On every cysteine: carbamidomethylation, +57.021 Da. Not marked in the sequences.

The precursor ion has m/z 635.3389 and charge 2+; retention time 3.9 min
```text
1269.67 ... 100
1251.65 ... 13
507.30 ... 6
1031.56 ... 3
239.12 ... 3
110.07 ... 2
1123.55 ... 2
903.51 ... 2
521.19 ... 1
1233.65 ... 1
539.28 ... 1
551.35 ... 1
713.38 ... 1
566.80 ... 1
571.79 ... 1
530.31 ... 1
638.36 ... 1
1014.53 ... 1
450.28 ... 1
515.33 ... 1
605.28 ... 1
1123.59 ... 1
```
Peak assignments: 110.07 imm. H, 239.12 b2, 539.28 y4, 566.80 y9^2, 638.36 y5, 713.38 b6-H2O, 903.51 y7, 1014.53 y8-NH3, 1031.56 y8, 1123.55 b9, 1269.67 precursor
ID: HTQHKVTQYK
Chance of being right: 90%
Also possible: -
Modifications: none
Calculated mass: 1268.6626 Da
Intensity explained: 80%
Bond coverage: 6 of 9
Measured neutral mass: 1268.663 Da
Order not fixed by the main ion series: H4-K5, T7-Y9

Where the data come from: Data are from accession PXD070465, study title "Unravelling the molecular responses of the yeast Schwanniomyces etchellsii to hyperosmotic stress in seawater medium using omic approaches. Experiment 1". Recorded for this sample: organism: Schwanniomyces etchellsii; strain: CECT 11406; material: yeast cells. enzyme=trypsin. Instrument | TripleTOF 6600+.